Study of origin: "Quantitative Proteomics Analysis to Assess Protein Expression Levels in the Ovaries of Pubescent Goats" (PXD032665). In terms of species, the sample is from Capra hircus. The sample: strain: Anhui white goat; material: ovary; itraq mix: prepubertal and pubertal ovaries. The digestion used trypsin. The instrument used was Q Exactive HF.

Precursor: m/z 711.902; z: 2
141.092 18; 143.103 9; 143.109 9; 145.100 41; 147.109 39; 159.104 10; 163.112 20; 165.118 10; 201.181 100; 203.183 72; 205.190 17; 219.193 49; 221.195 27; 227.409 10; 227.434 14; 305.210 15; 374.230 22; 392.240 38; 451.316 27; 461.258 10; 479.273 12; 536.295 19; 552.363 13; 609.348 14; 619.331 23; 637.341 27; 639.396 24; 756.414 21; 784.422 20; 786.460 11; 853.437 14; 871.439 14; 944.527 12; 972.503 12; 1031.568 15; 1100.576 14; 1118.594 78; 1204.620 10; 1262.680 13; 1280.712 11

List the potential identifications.
  [iTRAQ8plex]-SSGTFSTK[iTRAQ8plex] (prob. 99%)

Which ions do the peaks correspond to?
* 392.240 = b1
* 637.341 = b4
* 451.316 = y1
* 639.396 = y3
* 619.331 = b4-H2O
* 756.414 = a5
* 784.422 = b5
* 536.295 = b3
* 1031.568 = y7
* 305.210 = whole tag
* 871.439 = b6
* 853.437 = b6-H2O
* 609.348 = a4
* 552.363 = y2
* 944.527 = y6
* 479.273 = b2
* 972.503 = b7
* 786.460 = y4
* 461.258 = b2-H2O

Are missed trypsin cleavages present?
There are none.

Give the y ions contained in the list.
y1, y2, y3, y4, y6 and y7.

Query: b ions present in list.
b1, b2, b3, b4, b5, b6 and b7.